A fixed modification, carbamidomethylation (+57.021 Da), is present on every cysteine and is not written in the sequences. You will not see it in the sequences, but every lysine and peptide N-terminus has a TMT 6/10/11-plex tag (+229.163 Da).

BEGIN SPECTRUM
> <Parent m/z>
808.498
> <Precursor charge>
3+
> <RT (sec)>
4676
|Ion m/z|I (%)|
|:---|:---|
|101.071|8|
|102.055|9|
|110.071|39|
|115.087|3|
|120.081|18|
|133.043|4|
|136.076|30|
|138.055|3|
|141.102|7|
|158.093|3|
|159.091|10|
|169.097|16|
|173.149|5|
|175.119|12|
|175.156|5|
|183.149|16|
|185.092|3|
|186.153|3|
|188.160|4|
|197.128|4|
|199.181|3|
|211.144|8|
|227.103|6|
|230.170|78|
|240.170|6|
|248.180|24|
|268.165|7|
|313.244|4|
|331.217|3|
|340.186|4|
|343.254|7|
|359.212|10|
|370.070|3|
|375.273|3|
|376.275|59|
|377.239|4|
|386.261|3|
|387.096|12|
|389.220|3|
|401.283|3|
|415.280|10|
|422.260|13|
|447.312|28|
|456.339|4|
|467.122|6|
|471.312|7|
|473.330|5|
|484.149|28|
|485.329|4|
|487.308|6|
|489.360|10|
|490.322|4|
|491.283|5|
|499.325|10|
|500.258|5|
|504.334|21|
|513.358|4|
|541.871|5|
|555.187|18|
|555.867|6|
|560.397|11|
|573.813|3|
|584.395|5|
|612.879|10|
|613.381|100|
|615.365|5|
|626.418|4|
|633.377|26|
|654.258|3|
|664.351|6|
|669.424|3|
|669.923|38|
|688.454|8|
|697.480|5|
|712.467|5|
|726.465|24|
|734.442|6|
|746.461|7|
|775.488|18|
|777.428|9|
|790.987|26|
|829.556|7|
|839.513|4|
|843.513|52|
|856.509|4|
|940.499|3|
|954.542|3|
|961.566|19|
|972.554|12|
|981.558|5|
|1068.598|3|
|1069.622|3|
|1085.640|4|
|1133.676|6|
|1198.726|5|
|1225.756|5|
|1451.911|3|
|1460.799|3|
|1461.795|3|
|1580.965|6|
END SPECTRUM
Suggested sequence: EIKPALDLLEPIEQK
Match probability: 0.99
Chemical formula: C103[13C]12H194N21[15N]3O31 | Theoretical neutral mass: 2422.4655 Da | Bonds covered: 12 of 14 | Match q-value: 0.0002 | Source protein: Rab GDP dissociation inhibitor (GDI2, A0A669DZS6) | Taxon: Oreochromis niloticus
Annotated peaks:
101.071	immonium Q
102.055	immonium E
141.102	internal-PA-CO
169.097	internal-PA
183.149	internal-PI-CO
211.144	internal-PI
227.103	internal-EP
230.170	tag ion
331.217	a1
340.186	internal-LEP
359.212	b1
376.275	y1
415.280	b3 2+
422.260	y5 2+
487.308	y2-NH3
490.322	b5-H2O 2+
499.325	b5 2+
504.334	y2
555.867	b6 2+
613.381	b7 2+
615.365	y3-H2O
633.377	y3
669.923	b8 2+
726.465	b9 2+
746.461	y4
790.987	b10 2+
829.556	b3
839.513	b11 2+
843.513	y5
954.542	y6-H2O
972.554	y6
1085.640	y7
1198.726	y8
1225.756	b7
1451.911	b9
1580.965	b10

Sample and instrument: Species sampled: Oreochromis niloticus niloticus. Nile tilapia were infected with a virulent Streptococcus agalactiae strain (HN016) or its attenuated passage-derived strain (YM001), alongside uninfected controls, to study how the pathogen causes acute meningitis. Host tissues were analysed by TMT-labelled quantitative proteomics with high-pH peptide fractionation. Experimental condition: fraction: 10. The protease used was trypsin. MS instrument: Q Exactive | fragmentation: HCD.